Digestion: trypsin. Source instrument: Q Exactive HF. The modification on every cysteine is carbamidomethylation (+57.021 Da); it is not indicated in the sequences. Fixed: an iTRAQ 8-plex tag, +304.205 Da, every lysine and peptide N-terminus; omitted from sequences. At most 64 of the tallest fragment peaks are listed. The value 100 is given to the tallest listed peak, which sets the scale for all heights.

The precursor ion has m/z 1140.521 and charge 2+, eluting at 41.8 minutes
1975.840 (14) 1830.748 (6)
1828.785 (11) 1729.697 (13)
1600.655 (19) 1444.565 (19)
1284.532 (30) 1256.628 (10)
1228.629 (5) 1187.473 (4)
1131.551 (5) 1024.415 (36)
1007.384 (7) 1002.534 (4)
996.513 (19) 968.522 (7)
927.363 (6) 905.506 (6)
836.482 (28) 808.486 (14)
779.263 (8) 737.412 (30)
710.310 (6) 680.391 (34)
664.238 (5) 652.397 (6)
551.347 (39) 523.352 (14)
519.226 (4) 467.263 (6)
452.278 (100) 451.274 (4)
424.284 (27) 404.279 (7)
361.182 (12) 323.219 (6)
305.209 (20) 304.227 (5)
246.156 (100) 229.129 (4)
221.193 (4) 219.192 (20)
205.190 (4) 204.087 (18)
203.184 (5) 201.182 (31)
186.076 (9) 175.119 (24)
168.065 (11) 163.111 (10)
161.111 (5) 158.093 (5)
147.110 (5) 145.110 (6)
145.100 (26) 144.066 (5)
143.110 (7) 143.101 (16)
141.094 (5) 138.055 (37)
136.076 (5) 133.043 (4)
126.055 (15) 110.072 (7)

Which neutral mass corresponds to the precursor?
2279.027 Da, where the mass equals 2 times (m/z − 1.00728).

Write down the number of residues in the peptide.
It has 17 residues.

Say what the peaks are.
175.12 [y1 +R] | 246.16 [y2 +A] | 361.18 [y3 +D] | 710.31 [y6 +GYE] | 927.36 [y8 +GC] | 1024.42 [y9 +P] | 1187.47 [y10 +Y] | 1284.53 [y11 +P] | 1444.57 [y12 +C] | 1600.66 [y14 +GV] | 1729.70 [y15 +E] | 452.28 [b1 +F] | 551.35 [b2 +V] | 680.39 [b3 +E] | 737.41 [b4 +G] | 836.48 [b5 +V] | 996.51 [b6 +C] | 1256.63 [b8 +PY] | 158.09 [y1-17] | 229.13 [y2-17] | 1007.38 [y9-17] | 424.28 [a1] | 523.35 [a2] | 652.40 [a3] | 808.49 [a5] | 968.52 [a6] | 1228.63 [a8] | 664.24 [int(PGCGYE)] | 133.04 [imm(C(cam))] | 136.08 [imm(Y)]

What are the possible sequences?
FVEGVCPYPGCGYEDAR (very high, 99%)

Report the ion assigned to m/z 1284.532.
The peak at m/z 1284.532 is the ion y11, which here means the last 11 residues (PYPGCGYEDAR), charge 1+.

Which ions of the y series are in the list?
y1, y2, y3, y6, y8, y9, y10, y11, y12, y14 and y15.

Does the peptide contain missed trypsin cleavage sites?
No missed sites.

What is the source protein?
Methionine--tRNA ligase, cytoplasmic (C7M84_001842, A0A423TSM0), residues 335 to 351.